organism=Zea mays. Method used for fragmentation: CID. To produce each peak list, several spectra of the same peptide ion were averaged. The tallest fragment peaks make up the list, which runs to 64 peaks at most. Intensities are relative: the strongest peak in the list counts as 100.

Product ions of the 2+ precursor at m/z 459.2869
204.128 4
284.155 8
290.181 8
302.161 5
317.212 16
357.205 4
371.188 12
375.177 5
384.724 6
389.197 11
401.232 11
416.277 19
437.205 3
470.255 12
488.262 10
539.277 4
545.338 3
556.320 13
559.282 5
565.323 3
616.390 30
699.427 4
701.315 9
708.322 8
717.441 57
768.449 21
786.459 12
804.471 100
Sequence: ISTSLVLGK, confident
Modified residues: none
Molecular formula: C41H76N10O13
Calculated monoisotopic mass: 916.5593 Da
Intensity explained: 72%
Residues whose order the peaks leave open: G8-K9
Explained peaks: 204.128 [y2] | 284.155 [b3-H2O] | 302.161 [b3] | 317.212 [y3] | 371.188 [b4-H2O] | 389.197 [b4] | 401.232 [int TSLV] | 416.277 [y4] | 616.390 [y6] | 699.427 [y7-H2O] | 717.441 [y7] | 786.459 [y8-H2O] | 804.471 [y8]